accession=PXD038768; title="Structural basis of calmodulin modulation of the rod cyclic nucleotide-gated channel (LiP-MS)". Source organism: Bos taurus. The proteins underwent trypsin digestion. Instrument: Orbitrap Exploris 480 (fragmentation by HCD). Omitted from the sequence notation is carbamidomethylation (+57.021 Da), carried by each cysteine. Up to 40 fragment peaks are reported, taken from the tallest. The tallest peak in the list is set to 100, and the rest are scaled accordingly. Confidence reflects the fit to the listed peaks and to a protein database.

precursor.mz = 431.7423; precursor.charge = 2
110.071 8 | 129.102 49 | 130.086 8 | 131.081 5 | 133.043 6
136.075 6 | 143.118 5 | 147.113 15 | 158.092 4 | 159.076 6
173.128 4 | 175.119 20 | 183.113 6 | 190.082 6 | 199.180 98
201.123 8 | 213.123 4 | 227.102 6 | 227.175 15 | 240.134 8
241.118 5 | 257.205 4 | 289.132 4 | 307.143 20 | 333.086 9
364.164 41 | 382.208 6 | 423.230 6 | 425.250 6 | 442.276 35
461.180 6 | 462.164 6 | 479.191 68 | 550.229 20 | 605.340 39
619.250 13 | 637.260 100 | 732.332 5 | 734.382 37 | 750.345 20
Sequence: KEYPAVR (firm)
Modifications: none; Calculated mass: 861.4709 Da; Explained intensity: 22%; Cleavages seen: 4 of 6; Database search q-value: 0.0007; Taxon: Bos taurus; Cleavage: one end was not made by the enzyme; Residues whose order the peaks leave open: P4-V6
Assignments: 175.12 -> y_1, 442.28 -> y_4, 605.34 -> y_5, 734.38 -> y_6, 158.09 -> y_1-NH3, 425.25 -> y_4-NH3, 240.13 -> b_2-H2O, 241.12 -> b_2-NH3, 423.23 -> precursor-NH3²⁺, 136.08 -> immonium Y